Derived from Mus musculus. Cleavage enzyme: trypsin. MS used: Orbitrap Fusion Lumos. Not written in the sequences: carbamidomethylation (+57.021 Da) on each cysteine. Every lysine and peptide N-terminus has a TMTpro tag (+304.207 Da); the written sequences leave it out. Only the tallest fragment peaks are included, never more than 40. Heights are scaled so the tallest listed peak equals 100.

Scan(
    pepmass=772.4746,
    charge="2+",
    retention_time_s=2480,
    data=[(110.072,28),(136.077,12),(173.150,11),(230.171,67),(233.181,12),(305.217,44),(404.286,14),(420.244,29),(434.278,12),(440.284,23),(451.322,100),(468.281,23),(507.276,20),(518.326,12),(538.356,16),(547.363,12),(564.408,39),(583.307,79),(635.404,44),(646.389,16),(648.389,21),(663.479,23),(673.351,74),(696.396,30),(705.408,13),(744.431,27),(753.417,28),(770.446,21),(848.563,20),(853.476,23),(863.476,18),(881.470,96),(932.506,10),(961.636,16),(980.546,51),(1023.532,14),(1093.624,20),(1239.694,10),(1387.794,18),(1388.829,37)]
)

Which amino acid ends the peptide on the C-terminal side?
K, lysine.

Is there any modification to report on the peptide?
The answer is no.

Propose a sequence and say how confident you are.
YDLGQVIK (99%)

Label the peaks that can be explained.
Y immonium 136.077 | intact tag 305.217 | a1 440.284 | y1 451.322 | b1 468.281 | y2 564.408 | b2 583.307 | y3 663.479 | b3 696.396 | b4 753.417 | y5 848.563 | a5 853.476 | b5-H2O 863.476 | b5 881.470 | y6 961.636 | b6 980.546 | b7 1093.624

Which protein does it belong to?
CaM kinase-like vesicle-associated protein (Camkv, Q3UHL1), residues 24 to 31.

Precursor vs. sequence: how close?
The theoretical value, m/z 772.4706, yields a relative error of +5.2 ppm.

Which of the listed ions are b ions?
b1, b2, b3, b4, b5, b6 and b7.